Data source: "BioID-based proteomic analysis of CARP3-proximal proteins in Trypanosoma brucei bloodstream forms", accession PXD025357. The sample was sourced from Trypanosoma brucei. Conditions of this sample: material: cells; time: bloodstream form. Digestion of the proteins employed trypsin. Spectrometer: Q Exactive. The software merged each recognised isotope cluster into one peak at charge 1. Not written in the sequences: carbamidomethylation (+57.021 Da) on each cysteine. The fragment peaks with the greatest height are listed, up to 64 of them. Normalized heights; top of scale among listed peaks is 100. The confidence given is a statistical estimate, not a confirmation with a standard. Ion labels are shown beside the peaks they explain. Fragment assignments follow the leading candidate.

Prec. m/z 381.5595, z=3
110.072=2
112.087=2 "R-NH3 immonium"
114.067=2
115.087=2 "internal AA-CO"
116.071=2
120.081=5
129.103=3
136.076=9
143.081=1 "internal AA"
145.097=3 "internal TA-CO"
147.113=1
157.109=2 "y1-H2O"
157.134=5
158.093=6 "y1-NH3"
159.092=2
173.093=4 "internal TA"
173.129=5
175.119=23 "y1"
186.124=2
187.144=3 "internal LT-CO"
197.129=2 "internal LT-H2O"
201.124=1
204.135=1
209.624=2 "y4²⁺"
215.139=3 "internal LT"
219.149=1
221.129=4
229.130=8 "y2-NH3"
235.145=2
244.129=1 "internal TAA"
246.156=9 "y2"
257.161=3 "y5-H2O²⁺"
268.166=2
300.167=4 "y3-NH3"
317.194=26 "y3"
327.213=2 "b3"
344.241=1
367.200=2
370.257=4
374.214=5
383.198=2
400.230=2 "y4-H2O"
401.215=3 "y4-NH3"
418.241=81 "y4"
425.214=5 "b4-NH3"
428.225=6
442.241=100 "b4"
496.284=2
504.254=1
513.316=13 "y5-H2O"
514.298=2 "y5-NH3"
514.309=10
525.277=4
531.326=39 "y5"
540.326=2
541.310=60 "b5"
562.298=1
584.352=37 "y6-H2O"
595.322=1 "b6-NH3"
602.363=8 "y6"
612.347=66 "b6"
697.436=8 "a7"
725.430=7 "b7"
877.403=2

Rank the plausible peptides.
RIGDVALTAAR
Estimated probability: 99%

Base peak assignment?
m/z 442.241 corresponds to b4, i.e. the first 4 residues (RIGD), charge 1+.

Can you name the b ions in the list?
b3, b4, b5, b6 and b7.

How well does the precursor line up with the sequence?
The mass error is -0.1 ppm, as the calculated m/z is 381.5595.

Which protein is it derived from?
3-methylcrotonyl-CoA carboxylase, putative (Tb08.10K10.840, Q57YQ4), residues 264 to 274.